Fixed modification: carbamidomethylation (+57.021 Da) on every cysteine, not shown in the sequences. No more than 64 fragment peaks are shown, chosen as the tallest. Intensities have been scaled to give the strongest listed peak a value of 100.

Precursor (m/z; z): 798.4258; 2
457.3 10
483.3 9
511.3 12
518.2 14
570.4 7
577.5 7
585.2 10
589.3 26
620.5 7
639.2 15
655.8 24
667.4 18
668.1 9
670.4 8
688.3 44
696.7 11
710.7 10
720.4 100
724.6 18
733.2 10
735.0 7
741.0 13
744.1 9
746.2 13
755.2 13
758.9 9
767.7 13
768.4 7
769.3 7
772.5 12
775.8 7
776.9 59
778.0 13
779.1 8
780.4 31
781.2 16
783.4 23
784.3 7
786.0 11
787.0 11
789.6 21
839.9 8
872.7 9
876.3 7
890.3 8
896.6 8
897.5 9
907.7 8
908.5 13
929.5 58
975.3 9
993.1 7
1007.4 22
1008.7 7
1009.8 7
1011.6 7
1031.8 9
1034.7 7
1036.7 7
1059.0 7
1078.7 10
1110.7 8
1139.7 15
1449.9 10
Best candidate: [+43.0058]-IEGGGPIGAIVADANAK (confidence 0.85)
Elemental formula: C68H114N20O24 | Theoretical neutral mass: 1594.8315 Da | Cleavages seen: 8 of 16 | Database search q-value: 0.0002 | From protein: 33 kDa chaperonin (hslO, P37565) | Protein positions: 66-82
Ion assignments: 457.3 (b5), 518.2 (y5), 570.4 (y12 2+), 589.3 (y6), 639.2 (a7), 667.4 (b7), 670.4 (y7-H2O), 688.3 (y7), 720.4 (y16 2+), 724.6 (b8), 783.4 (y8-H2O), 784.3 (y8-H2O 13C), 789.6 (parent-H2O 2+), 872.7 (y9), 890.3 (b10-H2O), 908.5 (b10), 929.5 (y10), 1007.4 (b11), 1078.7 (b12), 1139.7 (y12), 1449.9 (b16)

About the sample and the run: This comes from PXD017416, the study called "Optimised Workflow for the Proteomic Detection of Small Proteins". The sample originates from Bacillus subtilis subsp. subtilis str. 168. Experimental condition: strain: 168 trp+; material: cells; extract: Lys-C digest; method: LTQ Orbitrap Elite, CID. Fragmentation was carried out by CID. MS2 resolution: low (0.5 m/z tolerance).